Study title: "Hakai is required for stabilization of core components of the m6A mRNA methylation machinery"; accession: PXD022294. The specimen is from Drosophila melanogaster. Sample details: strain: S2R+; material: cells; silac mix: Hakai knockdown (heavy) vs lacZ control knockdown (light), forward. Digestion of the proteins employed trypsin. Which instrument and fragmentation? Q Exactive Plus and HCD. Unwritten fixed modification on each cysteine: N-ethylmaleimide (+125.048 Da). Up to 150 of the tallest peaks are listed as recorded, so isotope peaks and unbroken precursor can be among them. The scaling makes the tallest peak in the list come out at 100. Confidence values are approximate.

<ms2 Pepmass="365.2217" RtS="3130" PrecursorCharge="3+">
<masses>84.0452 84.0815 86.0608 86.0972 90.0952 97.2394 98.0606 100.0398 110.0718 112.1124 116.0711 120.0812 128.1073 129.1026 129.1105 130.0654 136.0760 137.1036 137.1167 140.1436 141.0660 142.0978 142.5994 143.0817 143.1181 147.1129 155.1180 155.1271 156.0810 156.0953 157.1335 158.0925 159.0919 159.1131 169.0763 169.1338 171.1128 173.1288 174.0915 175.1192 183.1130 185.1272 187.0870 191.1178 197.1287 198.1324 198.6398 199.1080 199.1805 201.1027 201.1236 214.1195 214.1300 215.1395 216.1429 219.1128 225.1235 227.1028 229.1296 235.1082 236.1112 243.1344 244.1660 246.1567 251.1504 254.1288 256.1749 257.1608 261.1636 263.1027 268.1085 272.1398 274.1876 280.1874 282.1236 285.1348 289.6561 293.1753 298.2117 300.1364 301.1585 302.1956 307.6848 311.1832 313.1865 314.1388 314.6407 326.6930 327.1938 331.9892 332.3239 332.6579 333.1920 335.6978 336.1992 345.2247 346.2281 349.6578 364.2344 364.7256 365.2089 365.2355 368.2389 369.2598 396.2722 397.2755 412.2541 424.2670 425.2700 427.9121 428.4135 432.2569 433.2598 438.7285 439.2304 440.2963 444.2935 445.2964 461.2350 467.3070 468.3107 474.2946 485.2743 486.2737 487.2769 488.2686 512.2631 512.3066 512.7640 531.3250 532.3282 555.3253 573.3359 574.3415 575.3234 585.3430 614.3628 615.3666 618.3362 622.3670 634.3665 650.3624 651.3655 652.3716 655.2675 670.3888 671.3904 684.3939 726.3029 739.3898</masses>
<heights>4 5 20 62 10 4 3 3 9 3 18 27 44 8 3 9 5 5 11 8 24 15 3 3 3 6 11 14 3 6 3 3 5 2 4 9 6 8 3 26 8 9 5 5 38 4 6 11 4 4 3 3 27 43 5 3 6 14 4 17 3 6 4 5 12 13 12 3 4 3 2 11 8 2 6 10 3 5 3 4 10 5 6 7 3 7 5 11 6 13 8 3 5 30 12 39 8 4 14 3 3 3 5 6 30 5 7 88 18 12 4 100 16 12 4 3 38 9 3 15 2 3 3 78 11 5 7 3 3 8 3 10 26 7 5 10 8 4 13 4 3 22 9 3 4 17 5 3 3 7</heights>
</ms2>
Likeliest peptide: RGPLPEVAVR
Probability correct: 0.99
Modifications: none | Chemical formula: C48H84N16O13 | Theoretical neutral mass: 1092.6404 Da | Explained intensity: 41% | Backbone bonds with an ion: 9 of 9 | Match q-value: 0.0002 | Neutral mass: 1092.643 Da | Residues whose order the peaks leave open: none
Peak labels: [(84.0452, "Imm-E-H2O"), (86.0972, "Imm-L/I"), (156.0953, "b(3)²⁺"), (158.0925, "y(1)-NH3"), (175.1192, "y(1)"), (214.1300, "b(2)"), (256.1749, "y(2)-H2O"), (257.1608, "y(2)-NH3"), (261.1636, "b(5)²⁺"), (274.1876, "y(2)"), (293.1753, "b(3)-H2O"), (311.1832, "b(3)"), (313.1865, "y(9)³⁺"), (326.6930, "y(6)-H2O²⁺"), (327.1938, "y(6)-H2O²⁺ M+1"), (335.6978, "y(6)²⁺"), (336.1992, "y(6)²⁺ M+1"), (345.2247, "y(3)"), (346.2281, "y(3) M+1"), (396.2722, "a(4)"), (397.2755, "a(4) M+1"), (424.2670, "b(4)"), (425.2700, "b(4) M+1"), (432.2569, "y(8)-NH3²⁺"), (444.2935, "y(4)"), (445.2964, "y(4) M+1"), (555.3253, "y(5)-H2O"), (573.3359, "y(5)"), (574.3415, "y(5) M+1"), (622.3670, "a(6)"), (650.3624, "b(6)"), (651.3655, "b(6) M+1"), (652.3716, "b(6) M+2"), (670.3888, "y(6)"), (671.3904, "y(6) M+1")]